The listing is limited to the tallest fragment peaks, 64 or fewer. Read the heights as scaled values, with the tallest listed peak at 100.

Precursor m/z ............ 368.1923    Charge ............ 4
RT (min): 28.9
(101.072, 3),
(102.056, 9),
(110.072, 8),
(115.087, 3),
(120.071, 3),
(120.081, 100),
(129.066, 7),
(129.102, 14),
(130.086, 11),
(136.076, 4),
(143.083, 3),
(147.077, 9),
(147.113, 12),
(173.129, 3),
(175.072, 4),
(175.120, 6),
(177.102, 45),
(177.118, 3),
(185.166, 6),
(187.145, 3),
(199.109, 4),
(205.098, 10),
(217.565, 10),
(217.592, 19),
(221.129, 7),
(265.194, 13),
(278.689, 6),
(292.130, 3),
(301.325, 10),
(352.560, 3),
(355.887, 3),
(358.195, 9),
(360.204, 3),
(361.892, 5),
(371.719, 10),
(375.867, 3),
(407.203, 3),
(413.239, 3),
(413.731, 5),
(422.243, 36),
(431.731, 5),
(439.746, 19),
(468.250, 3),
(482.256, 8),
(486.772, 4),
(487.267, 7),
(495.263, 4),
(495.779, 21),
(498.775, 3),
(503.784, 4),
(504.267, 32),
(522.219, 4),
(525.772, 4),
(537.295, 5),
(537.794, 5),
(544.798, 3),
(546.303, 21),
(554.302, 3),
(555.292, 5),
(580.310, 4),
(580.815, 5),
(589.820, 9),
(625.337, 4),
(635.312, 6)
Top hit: GFSSTFTGERRPK
Assignment confidence: very strong
Close rivals: -
Elemental formula: C64H100N20O20
Error: -1.5 ppm
Explained intensity: 58%
Cleavages seen: 8 of 12
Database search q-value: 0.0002
Protein: Corrinoid adenosyltransferase MMAB (Mmab, Q9D273)
Location: 60-72
Measured neutral mass: 1468.740 Da
Residues whose order the peaks leave open: G1-F2, G8-E9, R10-P12
Matched peaks:
(101.072, 3) = unknown,
(102.056, 9) = imm. E,
(110.072, 8) = unknown,
(115.087, 3) = unknown,
(120.071, 3) = unknown,
(120.081, 100) = imm. F,
(129.066, 7) = unknown,
(129.102, 14) = y(1)-H2O,
(130.086, 11) = y(1)-NH3,
(136.076, 4) = unknown,
(143.083, 3) = unknown,
(147.077, 9) = int(SS-CO),
(147.113, 12) = y(1),
(173.129, 3) = unknown,
(175.072, 4) = int(SS),
(175.120, 6) = unknown,
(177.102, 45) = a(2),
(177.118, 3) = unknown,
(185.166, 6) = unknown,
(187.145, 3) = unknown,
(199.109, 4) = unknown,
(205.098, 10) = b(2),
(217.565, 10) = unknown,
(217.592, 19) = unknown,
(221.129, 7) = unknown,
(265.194, 13) = unknown,
(278.689, 6) = y(4) 2+,
(292.130, 3) = b(3),
(301.325, 10) = unknown,
(352.560, 3) = unknown,
(355.887, 3) = unknown,
(358.195, 9) = unknown,
(360.204, 3) = unknown,
(361.892, 5) = unknown,
(371.719, 10) = y(6) 2+,
(375.867, 3) = unknown,
(407.203, 3) = unknown,
(413.239, 3) = y(7)-H2O 2+,
(413.731, 5) = y(7)-NH3 2+,
(422.243, 36) = y(7) 2+,
(431.731, 5) = unknown,
(439.746, 19) = unknown,
(468.250, 3) = unknown,
(482.256, 8) = unknown,
(486.772, 4) = y(8)-H2O 2+,
(487.267, 7) = y(8)-NH3 2+,
(495.263, 4) = unknown,
(495.779, 21) = y(8) 2+,
(498.775, 3) = unknown,
(503.784, 4) = unknown,
(504.267, 32) = unknown,
(522.219, 4) = unknown,
(525.772, 4) = unknown,
(537.295, 5) = y(9)-H2O 2+,
(537.794, 5) = y(9)-NH3 2+,
(544.798, 3) = unknown,
(546.303, 21) = y(9) 2+,
(554.302, 3) = unknown,
(555.292, 5) = unknown,
(580.310, 4) = unknown,
(580.815, 5) = y(10)-H2O 2+,
(589.820, 9) = y(10) 2+,
(625.337, 4) = unknown,
(635.312, 6) = unknown

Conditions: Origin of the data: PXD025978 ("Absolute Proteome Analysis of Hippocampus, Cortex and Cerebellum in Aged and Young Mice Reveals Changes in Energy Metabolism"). The biological source of the sample is Mus musculus. The protease here was trypsin. The measurements used Q Exactive HF as the mass spectrometer and HCD for fragmentation.